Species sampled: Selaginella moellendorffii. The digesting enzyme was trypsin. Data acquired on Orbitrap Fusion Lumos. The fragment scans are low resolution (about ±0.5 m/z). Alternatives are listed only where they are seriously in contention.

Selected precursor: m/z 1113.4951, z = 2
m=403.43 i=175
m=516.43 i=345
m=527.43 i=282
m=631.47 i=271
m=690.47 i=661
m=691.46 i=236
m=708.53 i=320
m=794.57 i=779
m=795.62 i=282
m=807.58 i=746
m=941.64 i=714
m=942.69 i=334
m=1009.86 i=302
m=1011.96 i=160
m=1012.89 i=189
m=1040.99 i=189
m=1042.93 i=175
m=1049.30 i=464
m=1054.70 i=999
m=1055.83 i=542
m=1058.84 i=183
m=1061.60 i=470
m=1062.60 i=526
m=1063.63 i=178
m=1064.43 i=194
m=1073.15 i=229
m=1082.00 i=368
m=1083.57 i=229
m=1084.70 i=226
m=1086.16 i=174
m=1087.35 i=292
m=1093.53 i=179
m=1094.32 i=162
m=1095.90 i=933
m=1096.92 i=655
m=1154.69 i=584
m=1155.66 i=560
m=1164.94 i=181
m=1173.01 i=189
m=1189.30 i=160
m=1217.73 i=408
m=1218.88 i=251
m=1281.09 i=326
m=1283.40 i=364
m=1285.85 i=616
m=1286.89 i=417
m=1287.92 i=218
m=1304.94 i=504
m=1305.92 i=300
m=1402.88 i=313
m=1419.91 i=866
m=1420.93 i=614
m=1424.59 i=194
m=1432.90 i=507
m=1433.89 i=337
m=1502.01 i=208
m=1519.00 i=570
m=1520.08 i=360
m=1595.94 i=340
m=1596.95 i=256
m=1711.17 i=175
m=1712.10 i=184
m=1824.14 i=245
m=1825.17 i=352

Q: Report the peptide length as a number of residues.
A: The peptide has 18 residues.

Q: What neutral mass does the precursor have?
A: With 1.00728 as the proton mass, (m/z − 1.00728) × 2 = 2224.976 Da.

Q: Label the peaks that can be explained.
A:
y9 1054.70
y12 1419.91
y7 794.57
b6 807.58
y8 941.64
b5-18 690.47
b10 1285.85
y12 isotope 1420.93
b9-18 1154.69
y13 1519.00
y9 isotope 1055.83
b11 1432.90
y11 1304.94
y17(2+) 1049.30
b10 isotope 1286.89
y10 1217.73
y13 isotope 1520.08
y5 516.43
b12 1595.94
b11 isotope 1433.89
y8 isotope 942.69
b5 708.53
b8 1009.86
y11 isotope 1305.92
b4-18 527.43
y7 isotope 795.62
y6 631.47
b12 isotope 1596.95
y10 isotope 1218.88
b14 1824.14
y13-17 1502.01
b13 isotope 1712.10
y4 403.43
b13 1711.17

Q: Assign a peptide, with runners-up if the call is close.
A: {"(ac)-SWQTYVDSYLM(ox)YDLGNGR": "99%"}

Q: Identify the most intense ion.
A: What appears at m/z 1054.70 is y9, namely the last 9 residues (LMYDLGNGR), charge 1+.

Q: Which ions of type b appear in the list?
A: b5, b6, b8, b10, b11, b12, b13 and b14.

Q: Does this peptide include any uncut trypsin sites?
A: Count: 0.

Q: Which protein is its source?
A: Profilin (SELMODRAFT_148414, D8RML7), residues 2 to 19.